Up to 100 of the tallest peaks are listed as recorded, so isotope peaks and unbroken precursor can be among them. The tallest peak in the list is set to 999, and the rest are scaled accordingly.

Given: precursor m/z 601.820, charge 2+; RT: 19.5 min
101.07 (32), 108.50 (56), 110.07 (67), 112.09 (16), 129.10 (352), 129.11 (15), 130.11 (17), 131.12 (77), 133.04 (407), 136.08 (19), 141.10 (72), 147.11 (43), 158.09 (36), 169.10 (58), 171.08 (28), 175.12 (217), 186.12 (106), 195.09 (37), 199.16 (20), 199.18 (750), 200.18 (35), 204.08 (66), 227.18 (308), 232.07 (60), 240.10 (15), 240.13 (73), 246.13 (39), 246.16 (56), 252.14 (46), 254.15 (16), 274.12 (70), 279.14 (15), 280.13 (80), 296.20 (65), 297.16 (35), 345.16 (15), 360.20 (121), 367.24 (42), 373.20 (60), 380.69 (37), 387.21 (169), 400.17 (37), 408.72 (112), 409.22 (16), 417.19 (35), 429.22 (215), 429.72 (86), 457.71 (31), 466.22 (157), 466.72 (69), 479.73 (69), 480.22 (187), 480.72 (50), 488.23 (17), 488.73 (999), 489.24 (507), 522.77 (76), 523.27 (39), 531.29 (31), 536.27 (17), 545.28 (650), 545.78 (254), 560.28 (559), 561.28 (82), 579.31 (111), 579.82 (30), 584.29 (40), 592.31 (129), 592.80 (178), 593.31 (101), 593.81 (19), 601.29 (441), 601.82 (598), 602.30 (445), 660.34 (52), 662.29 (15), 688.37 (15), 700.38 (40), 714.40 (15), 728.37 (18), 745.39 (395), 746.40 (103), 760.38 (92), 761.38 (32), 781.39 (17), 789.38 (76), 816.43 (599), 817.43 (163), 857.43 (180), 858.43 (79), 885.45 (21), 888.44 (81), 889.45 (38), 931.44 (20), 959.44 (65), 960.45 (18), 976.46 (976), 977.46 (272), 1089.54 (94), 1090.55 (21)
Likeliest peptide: ILC(cam)AK(cam)AENAR
Match confidence: moderate
Close rivals: none found
Observed mass: 1201.625 Da
What each peak is:
175.12	y1
246.16	y2
360.20	y3
560.28	y5
745.39	y6
373.20	y6^2
816.43	y7
408.72	y7^2
976.46	y8
488.73	y8^2
1089.54	y9
545.28	y9^2
227.18	b2
387.21	b3
714.40	b6
158.09	y1-NH3
728.37	y6-NH3
959.44	y8-NH3
479.73	y8-H2O^2
480.22	y8-NH3^2
536.27	y9-H2O^2
199.18	a2
601.82	p^2
204.08	internal-C(cam)A-CO
232.07	internal-C(cam)A
246.13	internal-LC(cam)-CO
274.12	internal-LC(cam)
345.16	internal-LC(cam)A
417.19	internal-C(cam)AK(cam)
488.23	internal-C(cam)AK(cam)A
112.09	immonium R-NH3
129.11	immonium R
133.04	immonium C(cam)
200.18	a2 iso1
409.22	y7^2 iso1
480.72	y8-NH3^2 iso1
489.24	y8^2 iso1
545.78	y9^2 iso1
561.28	y5 iso1
746.40	y6 iso1
817.43	y7 iso1
960.45	y8-NH3 iso1
977.46	y8 iso1
1090.55	y9 iso1

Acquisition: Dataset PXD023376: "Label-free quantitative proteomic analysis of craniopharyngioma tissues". The sample under study is from Homo sapiens. Label-free proteomic comparison of the two craniopharyngioma subtypes, adamantinomatous (ACP) and papillary (PCP), using frozen tumor tissue. Six ACP and six PCP tumors were each analysed by single-run LC-MS/MS to find subtype-associated protein changes. Sample conditions: material: tumor tissue; clinical group: adamantinomatous craniopharyngioma. enzyme=trypsin. Data were collected with HCD fragmentation on Q Exactive Plus.